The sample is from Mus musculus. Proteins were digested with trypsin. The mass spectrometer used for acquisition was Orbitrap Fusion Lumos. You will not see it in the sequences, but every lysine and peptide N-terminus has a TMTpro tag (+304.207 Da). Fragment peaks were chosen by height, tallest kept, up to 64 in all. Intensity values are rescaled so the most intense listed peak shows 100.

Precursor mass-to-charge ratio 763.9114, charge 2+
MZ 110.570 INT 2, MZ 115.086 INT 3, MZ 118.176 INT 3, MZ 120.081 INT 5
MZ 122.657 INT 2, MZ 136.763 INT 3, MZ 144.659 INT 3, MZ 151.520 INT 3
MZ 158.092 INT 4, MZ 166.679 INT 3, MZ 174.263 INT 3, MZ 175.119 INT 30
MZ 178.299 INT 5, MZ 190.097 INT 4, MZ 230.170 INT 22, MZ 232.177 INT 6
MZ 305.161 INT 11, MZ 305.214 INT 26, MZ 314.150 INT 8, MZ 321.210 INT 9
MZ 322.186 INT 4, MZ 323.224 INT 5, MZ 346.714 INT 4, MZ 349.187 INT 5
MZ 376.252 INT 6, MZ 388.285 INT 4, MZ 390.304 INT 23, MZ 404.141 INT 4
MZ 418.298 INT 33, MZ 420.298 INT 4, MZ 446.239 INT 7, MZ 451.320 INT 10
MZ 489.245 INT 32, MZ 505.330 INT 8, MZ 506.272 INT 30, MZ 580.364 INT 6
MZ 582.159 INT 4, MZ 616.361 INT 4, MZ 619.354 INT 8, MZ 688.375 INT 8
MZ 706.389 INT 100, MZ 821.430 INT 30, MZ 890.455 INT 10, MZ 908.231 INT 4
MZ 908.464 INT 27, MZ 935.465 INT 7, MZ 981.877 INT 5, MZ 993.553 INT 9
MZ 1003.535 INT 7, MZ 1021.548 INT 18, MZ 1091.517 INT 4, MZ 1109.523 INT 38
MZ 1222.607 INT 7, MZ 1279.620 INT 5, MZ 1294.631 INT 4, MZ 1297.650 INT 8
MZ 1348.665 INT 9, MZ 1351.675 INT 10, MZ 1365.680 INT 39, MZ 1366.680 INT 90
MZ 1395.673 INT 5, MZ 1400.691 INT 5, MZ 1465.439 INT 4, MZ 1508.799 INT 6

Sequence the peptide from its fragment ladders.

A precursor at m/z 763.9114 with charge 2+ means a neutral mass of 1525.808 Da.

Here is the y series, read from the C-terminus and starting from water plus a proton (19.018):
y1 175.119: +156.101 = R
y2 322.186: +147.067 = F
y4 506.272: +184.086 = possibly P + S
y5 619.354: +113.082 = L/I
y6 706.389: +87.035 = S
y8 935.465: +229.076 = possibly D + N
y10 1109.523: +174.058 = possibly A + C, or S + S
Delta (MH+ - last y): 417.29 = L/I with the terminal +304.21

For the b series, read from the N-terminus and start from a proton (1.007):
b1 418.298: +417.291 = L/I with the terminal +304.21
b2 505.330: +87.032 = S
b ion 821.430: +316.100 = a gap, not read here
b ion 908.464: +87.034 = S
b ion 1021.548: +113.084 = L/I

Between the cleavages of b 505.330 and y 935.465, by the precursor mass: 87.03 = S

Partial sequence: LSS(229.076 Da)SL(184.086 Da)FR. Each L may be isoleucine.

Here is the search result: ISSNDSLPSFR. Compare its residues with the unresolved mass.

Gap 229.076 -> ND (229.070)
Gap 184.086 -> PS (184.085)
Whole peptide: calculated 1525.806 Da, measured 1525.808.

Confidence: 99%
Matched peaks: imm(F) at 120.081; y1-NH3 at 158.092; y1 at 175.119; y2-NH3 at 305.161; intact tag at 305.214; y2 at 322.186; a1 at 390.304; SSND internal at 404.141; b1 at 418.298; y4-NH3 at 489.245; b2 at 505.330; y4 at 506.272; y5 at 619.354; y6-H2O at 688.375; y6 at 706.389; b5 at 821.430; b6-H2O at 890.455; b6 at 908.464; y8 at 935.465; a7 at 993.553; b7-H2O at 1003.535; b7 at 1021.548; y10-H2O at 1091.517; y10 at 1109.523